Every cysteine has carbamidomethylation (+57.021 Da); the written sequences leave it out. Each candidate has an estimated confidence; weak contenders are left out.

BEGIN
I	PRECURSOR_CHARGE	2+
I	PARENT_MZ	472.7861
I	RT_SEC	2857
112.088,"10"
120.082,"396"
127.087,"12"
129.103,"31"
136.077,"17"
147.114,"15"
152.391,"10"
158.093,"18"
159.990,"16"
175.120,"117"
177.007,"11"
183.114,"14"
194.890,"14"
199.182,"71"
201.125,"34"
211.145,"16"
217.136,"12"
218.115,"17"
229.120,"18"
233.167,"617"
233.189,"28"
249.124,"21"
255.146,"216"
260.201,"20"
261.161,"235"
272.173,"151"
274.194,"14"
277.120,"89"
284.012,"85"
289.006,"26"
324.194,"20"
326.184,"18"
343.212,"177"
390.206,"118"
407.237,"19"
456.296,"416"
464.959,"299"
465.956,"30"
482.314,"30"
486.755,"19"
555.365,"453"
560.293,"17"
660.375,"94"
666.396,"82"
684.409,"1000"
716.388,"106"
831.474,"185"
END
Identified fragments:
immonium R-17: 112.088
immonium F: 120.082
y1-17: 158.093
y1: 175.120
internal Q(deam)V-28: 201.125
internal Q(deam)V: 229.120
a2: 233.167
internal FQ(deam)-28: 249.124
y2-17: 255.146
b2: 261.161
y2: 272.173
internal FQ(deam): 277.120
y3-17: 326.184
y3: 343.212
b3: 390.206
y4: 456.296
y5: 555.365
y6: 684.409
y7: 831.474
Candidates:
#1 LFQ(deam)VLAPR | 0.99
PTMs: deamidation on Q3; Monoisotopic mass: 943.5491 Da; Mass error: +9.0 ppm; Matched intensity: 79%; Cleavages seen: 7 of 7; Species: Homo sapiens

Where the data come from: This one is from Homo sapiens. Proteolysis: trypsin. Tandem mass spectra were obtained by HCD.